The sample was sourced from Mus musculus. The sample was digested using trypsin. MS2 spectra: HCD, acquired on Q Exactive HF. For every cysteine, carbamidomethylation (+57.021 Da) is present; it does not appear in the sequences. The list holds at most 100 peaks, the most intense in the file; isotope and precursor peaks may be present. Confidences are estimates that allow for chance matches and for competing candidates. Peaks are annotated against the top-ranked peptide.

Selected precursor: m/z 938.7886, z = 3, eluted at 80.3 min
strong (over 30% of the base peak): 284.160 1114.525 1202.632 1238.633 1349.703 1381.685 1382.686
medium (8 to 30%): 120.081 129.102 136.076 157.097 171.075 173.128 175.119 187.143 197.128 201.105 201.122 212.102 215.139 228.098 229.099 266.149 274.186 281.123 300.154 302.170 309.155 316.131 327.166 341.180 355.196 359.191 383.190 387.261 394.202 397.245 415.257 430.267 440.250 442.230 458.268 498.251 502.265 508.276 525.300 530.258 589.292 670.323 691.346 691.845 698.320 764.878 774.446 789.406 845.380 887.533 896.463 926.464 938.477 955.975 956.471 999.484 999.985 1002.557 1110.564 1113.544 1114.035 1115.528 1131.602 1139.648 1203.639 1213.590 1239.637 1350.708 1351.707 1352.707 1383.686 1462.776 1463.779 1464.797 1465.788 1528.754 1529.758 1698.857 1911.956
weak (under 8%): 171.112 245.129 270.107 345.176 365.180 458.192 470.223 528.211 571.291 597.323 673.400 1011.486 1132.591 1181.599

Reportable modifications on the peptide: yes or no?
Modifications to report: none.

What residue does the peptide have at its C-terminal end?
That is arginine (R).

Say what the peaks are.
175.119 -> y1 +R | 274.186 -> y2 +V | 789.406 -> y7 | 926.464 -> y8 +H | 1114.525 -> y10 +GM | 1213.590 -> y11 +V | 1381.685 -> y13 +PA | 691.346 -> y13²⁺ | 1528.754 -> y14 +F | 764.878 -> y14²⁺ | 1698.857 -> y16 +GL | 955.975 -> y18²⁺ +PD | 999.484 -> y19²⁺ +S | 157.097 -> b2 +VG | 345.176 -> b4 +ST | 589.292 -> b6 +IM | 1113.544 -> b22²⁺ | 327.166 -> b4-H2O | 440.250 -> b5-H2O | 571.291 -> b6-H2O | 129.102 -> a2 | 270.107 -> internal PDG | 300.154 -> internal LGE | 316.131 -> internal PMS | 359.191 -> internal GSTI | 383.190 -> internal PDGL | 528.211 -> internal PMSPD | 530.258 -> internal PDGLF | 120.081 -> imm F | 691.845 -> y13²⁺ M+1 | 956.471 -> y18²⁺ M+1 | 999.985 -> y19²⁺ M+1 | 1115.528 -> y10 M+1 | 1382.686 -> y13 M+1 | 1383.686 -> y13 M+2 | 1529.758 -> y14 M+1

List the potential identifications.
VGSTIMPMSPDGLFPAVGMHSLGEEVR
Confidence in the match: near certain
Probably mixed in: LTSIIFAEDITTGQVLR, 2+, precursor 939.02. Ions: 215.139 -> b2 | 302.170 -> b3 | 673.400 -> y6 | 774.446 -> y7 | 887.533 -> y8 | 1002.557 -> y9 | 1131.602 -> y10 | 1202.632 -> y11 | 1349.703 -> y12 | 1462.776 -> y13